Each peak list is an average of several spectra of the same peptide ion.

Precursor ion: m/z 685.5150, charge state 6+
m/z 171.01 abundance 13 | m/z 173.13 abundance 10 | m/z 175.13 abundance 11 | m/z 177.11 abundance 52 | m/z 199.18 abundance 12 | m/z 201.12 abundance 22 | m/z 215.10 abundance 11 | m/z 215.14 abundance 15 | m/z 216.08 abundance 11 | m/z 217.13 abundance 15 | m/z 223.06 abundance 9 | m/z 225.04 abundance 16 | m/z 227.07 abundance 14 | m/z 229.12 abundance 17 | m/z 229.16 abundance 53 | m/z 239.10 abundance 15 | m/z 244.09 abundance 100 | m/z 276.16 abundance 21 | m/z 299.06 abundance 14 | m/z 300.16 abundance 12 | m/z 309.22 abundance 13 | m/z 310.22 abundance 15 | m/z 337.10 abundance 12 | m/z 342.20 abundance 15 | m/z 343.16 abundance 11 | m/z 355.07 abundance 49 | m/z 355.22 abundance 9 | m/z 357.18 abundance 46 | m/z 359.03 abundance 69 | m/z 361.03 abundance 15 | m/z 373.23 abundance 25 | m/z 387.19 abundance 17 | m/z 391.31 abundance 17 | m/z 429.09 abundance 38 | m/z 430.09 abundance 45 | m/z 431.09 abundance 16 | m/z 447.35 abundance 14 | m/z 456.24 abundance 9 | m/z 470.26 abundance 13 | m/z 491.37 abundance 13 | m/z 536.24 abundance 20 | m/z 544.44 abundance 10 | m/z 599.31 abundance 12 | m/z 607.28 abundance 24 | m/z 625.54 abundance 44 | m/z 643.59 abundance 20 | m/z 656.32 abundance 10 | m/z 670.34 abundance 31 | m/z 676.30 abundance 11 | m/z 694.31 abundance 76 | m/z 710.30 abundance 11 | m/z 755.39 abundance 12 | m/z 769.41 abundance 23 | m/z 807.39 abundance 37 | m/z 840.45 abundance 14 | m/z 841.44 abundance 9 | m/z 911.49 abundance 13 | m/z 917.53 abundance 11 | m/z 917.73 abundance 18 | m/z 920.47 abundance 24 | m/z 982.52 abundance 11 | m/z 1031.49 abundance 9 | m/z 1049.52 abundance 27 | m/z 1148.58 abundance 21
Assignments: y2 +PV (215.14), b2 +DQ (244.09), b3 +I (357.18), b4 +I (470.26), b5 +E (599.31), b6 +A (670.34), b7 +V (769.41), b8 +A (840.45), b9 +A (911.49), b2-17 (227.07), int(EAV) (300.16), int(VEL) (342.20), int(EEK) (387.19), b8 13C (841.44)
Leading candidate: DQIIEAVAAM(ox)SVM(ox)DVVELISAM(ox)EEKFGVSAAAAVAVAAGPV, probability 60%

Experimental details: The sample analysed here came from Escherichia coli. Fragmentation mode: HCD.